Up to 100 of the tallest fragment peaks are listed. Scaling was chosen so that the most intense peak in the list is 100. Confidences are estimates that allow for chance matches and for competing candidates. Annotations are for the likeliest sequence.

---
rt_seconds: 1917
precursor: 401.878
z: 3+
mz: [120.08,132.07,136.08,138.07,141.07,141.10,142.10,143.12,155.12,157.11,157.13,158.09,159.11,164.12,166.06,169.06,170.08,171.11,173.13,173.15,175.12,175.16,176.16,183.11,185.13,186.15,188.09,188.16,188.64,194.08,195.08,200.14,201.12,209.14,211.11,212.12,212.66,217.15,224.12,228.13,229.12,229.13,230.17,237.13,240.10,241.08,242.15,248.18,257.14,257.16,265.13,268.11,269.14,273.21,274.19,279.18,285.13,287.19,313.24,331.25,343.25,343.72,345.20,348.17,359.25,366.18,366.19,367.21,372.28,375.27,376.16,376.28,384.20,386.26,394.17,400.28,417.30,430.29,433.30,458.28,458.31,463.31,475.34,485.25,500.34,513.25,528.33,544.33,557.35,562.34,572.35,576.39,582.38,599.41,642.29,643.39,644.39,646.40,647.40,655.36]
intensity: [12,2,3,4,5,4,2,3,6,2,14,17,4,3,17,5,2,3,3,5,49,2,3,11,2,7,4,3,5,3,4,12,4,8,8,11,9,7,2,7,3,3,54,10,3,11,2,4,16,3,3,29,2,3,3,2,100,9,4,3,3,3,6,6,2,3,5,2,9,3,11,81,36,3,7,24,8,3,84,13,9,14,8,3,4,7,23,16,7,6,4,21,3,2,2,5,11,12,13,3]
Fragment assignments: Imm-F at 120.08; y(1)(2+) at 188.64; y(2)(2+) at 217.15; intact tag at 230.17; a(2) at 257.14; b(2) at 285.13; internal-HVE-H2O at 348.17; y(1)-NH3 at 359.25; internal-HVE at 366.18; b(3)-H2O at 366.19; y(1) at 376.28; b(3) at 384.20; y(2) at 433.30; a(4) at 485.25; b(4) at 513.25; y(3)-H2O at 544.33; y(3) at 562.34; b(5) at 642.29
Peptide call: FHVEEEGK[TMT6plex]
Estimated confidence: confident, 98%
Modified residues: a TMT 6/10/11-plex tag on K8; Formula: C51[13C]4H83N12[15N]O17; Theoretical neutral mass: 1202.6134 Da; Intensity explained: 43%; Backbone bonds with an ion: 6 of 7; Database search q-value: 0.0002; Order not shown by the fragments: F1-H2

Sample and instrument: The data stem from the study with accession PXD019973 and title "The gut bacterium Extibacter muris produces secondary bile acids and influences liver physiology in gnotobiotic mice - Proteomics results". Material from Mus musculus was analysed. Sample conditions: material: liver. The enzyme used for digestion was trypsin. Which instrument? Q Exactive HF.